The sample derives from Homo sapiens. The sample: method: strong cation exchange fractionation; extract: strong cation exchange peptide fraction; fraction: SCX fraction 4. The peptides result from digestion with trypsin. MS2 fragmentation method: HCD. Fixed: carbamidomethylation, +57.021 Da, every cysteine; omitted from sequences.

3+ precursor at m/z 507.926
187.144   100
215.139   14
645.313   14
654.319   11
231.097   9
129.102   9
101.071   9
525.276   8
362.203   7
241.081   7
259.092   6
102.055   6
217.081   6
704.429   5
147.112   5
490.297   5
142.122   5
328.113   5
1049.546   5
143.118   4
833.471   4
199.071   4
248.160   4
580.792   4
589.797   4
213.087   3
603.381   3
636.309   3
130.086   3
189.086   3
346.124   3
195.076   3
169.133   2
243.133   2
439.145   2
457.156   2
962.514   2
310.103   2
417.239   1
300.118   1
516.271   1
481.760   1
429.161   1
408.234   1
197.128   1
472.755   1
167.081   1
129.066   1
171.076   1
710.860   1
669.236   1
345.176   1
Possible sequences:
1. TIEESEETLKNTK [99%]
Chemical formula: C63H108N16O27
Monoisotopic mass: 1520.7570 Da
Cleavages seen: 12 of 12
Organism: Homo sapiens
Observed mass: 1520.756 Da
Interpreted peaks: immonium E = 102.055, y1-H2O = 129.102, y1-NH3 = 130.086, y1 = 147.112, a2 = 187.144, int(ES-CO) = 189.086, b2-H2O = 197.128, int(ES-H2O) = 199.071, int(ET-H2O) = 213.087, b2 = 215.139, int(ES) = 217.081, int(ET) = 231.097, int(EE-H2O) = 241.081, int(IE) = 243.133, y2 = 248.160, int(EE) = 259.092, int(EES-H2O) = 328.113, y3-NH3 = 345.176, int(EES) = 346.124, y3 = 362.203, y7-H2O^2 = 408.234, y7^2 = 417.239, y8-H2O^2 = 472.755, y8^2 = 481.760, y4 = 490.297, y9-H2O^2 = 516.271, y9^2 = 525.276, b10^2 = 580.792, y10^2 = 589.797, y5 = 603.381, y11-H2O^2 = 645.313, y11^2 = 654.319, y6 = 704.429, y12^2 = 710.860, y7 = 833.471, y8 = 962.514, y9 = 1049.546